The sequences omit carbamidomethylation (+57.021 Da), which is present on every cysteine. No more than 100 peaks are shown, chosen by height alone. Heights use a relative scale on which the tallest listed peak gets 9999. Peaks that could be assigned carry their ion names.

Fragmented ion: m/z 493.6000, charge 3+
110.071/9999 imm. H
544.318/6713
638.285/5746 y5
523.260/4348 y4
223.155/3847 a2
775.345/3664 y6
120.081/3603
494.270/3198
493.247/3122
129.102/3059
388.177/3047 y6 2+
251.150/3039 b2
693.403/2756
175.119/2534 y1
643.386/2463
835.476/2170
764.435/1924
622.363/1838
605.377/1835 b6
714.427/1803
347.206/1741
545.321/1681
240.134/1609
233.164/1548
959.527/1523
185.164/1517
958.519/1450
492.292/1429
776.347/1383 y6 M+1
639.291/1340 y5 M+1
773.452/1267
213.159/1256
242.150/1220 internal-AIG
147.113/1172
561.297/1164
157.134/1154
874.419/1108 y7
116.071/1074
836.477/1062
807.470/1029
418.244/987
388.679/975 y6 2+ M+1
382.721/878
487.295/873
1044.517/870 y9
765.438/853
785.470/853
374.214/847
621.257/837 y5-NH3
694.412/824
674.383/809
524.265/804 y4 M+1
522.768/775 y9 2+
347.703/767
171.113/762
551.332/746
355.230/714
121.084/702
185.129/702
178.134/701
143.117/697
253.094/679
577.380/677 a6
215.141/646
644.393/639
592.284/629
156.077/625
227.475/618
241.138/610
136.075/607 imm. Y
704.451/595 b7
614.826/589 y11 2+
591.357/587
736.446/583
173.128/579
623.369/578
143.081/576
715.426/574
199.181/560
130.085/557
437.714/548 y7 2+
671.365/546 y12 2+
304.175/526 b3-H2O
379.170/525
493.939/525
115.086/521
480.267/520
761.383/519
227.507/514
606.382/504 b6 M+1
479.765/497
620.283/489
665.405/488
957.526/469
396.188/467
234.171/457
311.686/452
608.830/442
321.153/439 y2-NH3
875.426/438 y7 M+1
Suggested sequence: HLAIGLVHN(+0.98)GQYR
Certainty: high
PTMs: deamidation on N9; Formula: C66H103N21O18; Calculated monoisotopic mass: 1477.7790 Da; Explained intensity: 39%; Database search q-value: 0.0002

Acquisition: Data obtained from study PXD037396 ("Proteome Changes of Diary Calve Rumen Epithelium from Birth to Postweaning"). The sample was taken from Bos taurus. Digestion was done with trypsin. Instrument used: Q Exactive HF. Fragmentation used: HCD.